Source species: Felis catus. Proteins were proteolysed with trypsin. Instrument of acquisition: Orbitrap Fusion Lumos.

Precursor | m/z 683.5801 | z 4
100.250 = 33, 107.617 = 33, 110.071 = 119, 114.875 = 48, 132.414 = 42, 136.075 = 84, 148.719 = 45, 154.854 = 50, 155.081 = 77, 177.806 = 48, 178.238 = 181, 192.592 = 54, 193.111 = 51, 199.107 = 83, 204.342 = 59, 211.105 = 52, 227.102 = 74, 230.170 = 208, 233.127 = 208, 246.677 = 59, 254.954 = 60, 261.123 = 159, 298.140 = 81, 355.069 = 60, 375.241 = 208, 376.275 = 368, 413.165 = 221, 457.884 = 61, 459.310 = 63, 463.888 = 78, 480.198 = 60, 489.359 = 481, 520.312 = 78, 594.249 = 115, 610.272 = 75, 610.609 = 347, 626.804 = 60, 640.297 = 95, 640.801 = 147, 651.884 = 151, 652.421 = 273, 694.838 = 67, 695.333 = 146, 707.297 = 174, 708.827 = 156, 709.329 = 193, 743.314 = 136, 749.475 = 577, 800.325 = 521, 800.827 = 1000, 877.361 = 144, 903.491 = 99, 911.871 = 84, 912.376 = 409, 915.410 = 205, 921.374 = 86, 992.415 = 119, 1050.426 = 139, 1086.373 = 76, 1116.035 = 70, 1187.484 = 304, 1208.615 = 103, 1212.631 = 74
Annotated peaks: y1 at 376.275 | y2 at 489.359 | y3 at 652.421 | y4 at 749.475 | y4++ at 375.241 | b3 at 480.198 | b8 at 1050.426 | b9 at 1187.484 | b9++ at 594.249 | b11++ at 707.297 | b13++ at 800.325 | b15++ at 877.361 | b16-H2O++ at 911.871 | b16-NH3++ at 912.376 | internal-PG at 155.081 | internal-PE-CO at 199.107 | internal-PE at 227.102 | internal-PY-CO at 233.127 | internal-PY at 261.123 | internal-PEA at 298.140 | internal-PEAD at 413.165 | imm. H at 110.071 | imm. Y at 136.075 | whole tag at 230.170 | b13++ isotope at 800.827
Call: YC[Carbamidomethyl]RPESQEHPEADPGSAAPYLK[TMT6plex] [0.99]
Mods: carbamidomethylation on C2 and a TMT 6/10/11-plex tag on K22; Precursor mass error: +0.1 ppm; Share of listed intensity explained: 63%; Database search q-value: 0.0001; Source protein: Signal transducer and activator of transcription (STAT3, A0ABI7ZCK2); Location: 686-707; Precursor neutral mass: 2730.291 Da